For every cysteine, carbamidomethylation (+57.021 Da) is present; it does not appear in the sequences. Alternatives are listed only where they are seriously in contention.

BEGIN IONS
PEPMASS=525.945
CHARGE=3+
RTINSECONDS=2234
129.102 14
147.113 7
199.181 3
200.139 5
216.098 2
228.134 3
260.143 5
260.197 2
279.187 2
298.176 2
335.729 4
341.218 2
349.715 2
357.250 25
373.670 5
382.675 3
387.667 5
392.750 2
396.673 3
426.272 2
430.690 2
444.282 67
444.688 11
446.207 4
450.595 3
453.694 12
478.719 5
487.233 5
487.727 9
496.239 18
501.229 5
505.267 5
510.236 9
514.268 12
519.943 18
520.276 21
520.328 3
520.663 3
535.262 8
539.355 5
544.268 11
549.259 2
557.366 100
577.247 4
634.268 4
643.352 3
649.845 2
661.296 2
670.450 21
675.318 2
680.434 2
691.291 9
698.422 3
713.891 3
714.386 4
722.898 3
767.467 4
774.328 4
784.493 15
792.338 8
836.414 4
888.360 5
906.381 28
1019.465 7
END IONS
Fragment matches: 129.102: y1-H2O, 147.113: y1, 200.139: int. KA, 216.098: int. TN, 228.134: int. NI, 260.143: b2, 260.197: y2, 279.187: y5²⁺, 298.176: int. LSP, 335.729: y6²⁺, 341.218: int. NIL, 357.250: y3, 387.667: b8-H2O²⁺, 392.750: y7²⁺, 396.673: b8²⁺, 426.272: y4-H2O, 444.282: y4, 444.688: b9-H2O²⁺, 446.207: b4, 453.694: b9²⁺, 501.229: b10-H2O²⁺, 510.236: b10²⁺, 519.943: precursor-H2O³⁺, 520.276: precursor-NH3³⁺, 539.355: y5-H2O, 557.366: y5, 577.247: b5, 634.268: b6, 649.845: y13-H2O²⁺, 670.450: y6, 691.291: b7, 713.891: y14-H2O²⁺, 714.386: y14-NH3²⁺, 722.898: y14²⁺, 767.467: y7-NH3, 774.328: b8-H2O, 784.493: y7, 792.338: b8, 906.381: b9, 1019.465: b10
Call: MKADMGGTNILSPLK
ID confidence: confident, 99%
Mods: none
Molecular formula: C67H118N18O21S2
Monoisotopic mass: 1574.8160 Da
Bonds covered: 13 of 14
Precursor neutral mass: 1574.813 Da
Residues the ladder does not order: A3-D4

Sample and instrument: Recorded for this sample: run type: standard. Which fragmentation method? HCD. No biological sample was used; the peptides were synthesised.